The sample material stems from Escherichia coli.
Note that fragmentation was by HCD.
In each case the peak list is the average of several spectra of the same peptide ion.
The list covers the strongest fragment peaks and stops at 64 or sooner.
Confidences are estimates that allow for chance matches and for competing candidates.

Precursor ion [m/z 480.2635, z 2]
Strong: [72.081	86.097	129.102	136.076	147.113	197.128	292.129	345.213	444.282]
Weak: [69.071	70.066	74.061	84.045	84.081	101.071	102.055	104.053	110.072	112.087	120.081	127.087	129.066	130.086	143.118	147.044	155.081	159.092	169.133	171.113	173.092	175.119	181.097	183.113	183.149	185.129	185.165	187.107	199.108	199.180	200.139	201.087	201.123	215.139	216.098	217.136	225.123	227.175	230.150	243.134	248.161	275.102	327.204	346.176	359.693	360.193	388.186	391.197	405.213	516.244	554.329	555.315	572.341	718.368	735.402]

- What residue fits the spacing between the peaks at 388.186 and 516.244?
  The separation is 128.058, consistent with glutamine (Q) at residue mass 128.059.

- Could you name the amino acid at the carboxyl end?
  K, lysine.

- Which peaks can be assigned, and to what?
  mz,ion
147.11,y1 +K
248.16,y2 +T
345.21,y3 +P
444.28,y4 +V
572.34,y5 +Q
735.40,y6 +Y
225.12,b2 +Q[Gln->pyro-Glu]I
388.19,b3 +Y
516.24,b4 +Q
129.10,y1-H2O
130.09,y1-NH3
230.15,y2-H2O
327.20,y3-H2O
554.33,y5-H2O
555.32,y5-NH3
359.69,y6-NH3^2
84.05,a1
197.13,a2
360.19,a3
171.11,internal-PT-CO
181.10,internal-PT-H2O
199.11,internal-PT
292.13,internal-YQ
391.20,internal-YQV
405.21,internal-IYQ
70.07,imm(P)
72.08,imm(V)
74.06,imm(T)
84.08,imm(K-NH3)
86.10,imm(L/I)
101.07,imm(Q)
136.08,imm(Y)

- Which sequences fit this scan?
  Q[Gln->pyro-Glu]IYQVPTK
Match confidence: secure
Alternatives: none found